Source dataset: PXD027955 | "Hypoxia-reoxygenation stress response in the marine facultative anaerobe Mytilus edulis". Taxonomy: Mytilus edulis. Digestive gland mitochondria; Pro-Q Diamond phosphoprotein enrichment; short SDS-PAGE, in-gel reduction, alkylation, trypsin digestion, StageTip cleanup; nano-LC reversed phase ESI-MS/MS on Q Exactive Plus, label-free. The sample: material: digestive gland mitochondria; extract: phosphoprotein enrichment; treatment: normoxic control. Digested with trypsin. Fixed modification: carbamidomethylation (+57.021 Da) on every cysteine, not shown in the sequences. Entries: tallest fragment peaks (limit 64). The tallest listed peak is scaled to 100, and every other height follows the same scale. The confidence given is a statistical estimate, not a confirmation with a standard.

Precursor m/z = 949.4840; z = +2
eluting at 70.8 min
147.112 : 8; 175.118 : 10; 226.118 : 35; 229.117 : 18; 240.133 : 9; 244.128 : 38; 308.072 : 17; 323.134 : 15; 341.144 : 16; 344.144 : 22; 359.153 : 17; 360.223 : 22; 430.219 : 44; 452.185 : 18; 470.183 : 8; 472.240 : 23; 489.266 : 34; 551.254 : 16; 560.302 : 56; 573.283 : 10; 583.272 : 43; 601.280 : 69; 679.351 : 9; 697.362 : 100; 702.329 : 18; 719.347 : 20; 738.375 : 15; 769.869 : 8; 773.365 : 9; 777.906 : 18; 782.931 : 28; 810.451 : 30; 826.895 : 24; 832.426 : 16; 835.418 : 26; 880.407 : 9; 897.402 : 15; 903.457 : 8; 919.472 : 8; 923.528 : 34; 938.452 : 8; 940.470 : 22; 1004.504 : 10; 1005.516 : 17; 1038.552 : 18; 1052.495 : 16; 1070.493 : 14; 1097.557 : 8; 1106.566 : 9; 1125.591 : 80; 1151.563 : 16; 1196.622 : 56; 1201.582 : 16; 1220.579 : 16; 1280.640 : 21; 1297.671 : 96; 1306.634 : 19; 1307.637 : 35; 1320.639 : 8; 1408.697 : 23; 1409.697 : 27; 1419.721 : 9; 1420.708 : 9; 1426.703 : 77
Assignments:
y1	147.112
y3	360.223
y4	489.266
y5	560.302
y6	697.362
y7	810.451
y8	923.528
y9	1038.552
y10	1125.591
y11	1196.622
y12	1297.671
y13	1426.703
y14 2+	777.906
y15 2+	835.418
b2	229.117
b3	344.144
b4	472.240
b5	601.280
b6	702.329
b7	773.365
b11	1201.582
b13	1409.697
b14 2+	769.869
b15 2+	826.895
y6-H2O	679.351
y12-NH3	1280.640
y13-H2O	1408.697
b5-H2O	583.272
b10-H2O	1070.493
b12-H2O	1320.639
a5	573.283
precursor-H2O 2+	940.470
int. DK	244.128
int. DDK	359.153
int. HAEN	452.185
Proposed peptide: IDDKETASDLLHAENVK (probable)
Modified residues: none
Formula: C80H132N22O31
Protein match: RDX (MEDL_36806, A0A8S3T3C9)
Location: 562-578
Neutral mass: 1896.953 Da
Residues whose order the peaks leave open: I1-D2